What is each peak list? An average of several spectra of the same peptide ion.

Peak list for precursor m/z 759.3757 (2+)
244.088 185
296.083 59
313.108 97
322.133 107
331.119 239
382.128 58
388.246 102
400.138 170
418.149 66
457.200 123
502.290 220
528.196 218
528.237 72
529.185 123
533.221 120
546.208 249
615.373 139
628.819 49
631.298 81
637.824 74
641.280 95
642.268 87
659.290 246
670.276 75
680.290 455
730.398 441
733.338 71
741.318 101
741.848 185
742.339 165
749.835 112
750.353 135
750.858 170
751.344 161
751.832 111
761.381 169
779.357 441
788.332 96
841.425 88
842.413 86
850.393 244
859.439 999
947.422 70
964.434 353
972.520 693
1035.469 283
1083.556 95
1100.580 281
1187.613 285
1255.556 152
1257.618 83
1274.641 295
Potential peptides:
1. DQSSQIEDLNQLK (high, 99%)
Mods: none; Backbone bonds with an ion: 9 of 12; Order not fixed by the main ion series: D1-Q2, Q11-K13
Peak labels: 859.439 is y7, 972.520 is y8, 730.398 is y6, 1274.641 is y11, 1187.613 is y10, 1100.580 is y9, 546.208 is b5, 659.290 is b6, 331.119 is b3, 502.290 is y4, 528.196 is b5-H2O, 244.088 is b2, 400.138 is b4-H2O, 750.858 is prec-NH3++, 615.373 is y5, 750.353 is prec-H2O++, 529.185 is b5-NH3, 388.246 is y3, 313.108 is b3-H2O, 788.332 is b7, 641.280 is b6-H2O, 1083.556 is y9-NH3, 841.425 is y7-H2O, 642.268 is b6-NH3, 842.413 is y7-NH3, 1257.618 is y11-NH3, 631.298 is a6, 637.824 is y11++, 418.149 is b4, 628.819 is y11-H2O++

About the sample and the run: The biological material was derived from Zea mays. The data were collected using CID fragmentation.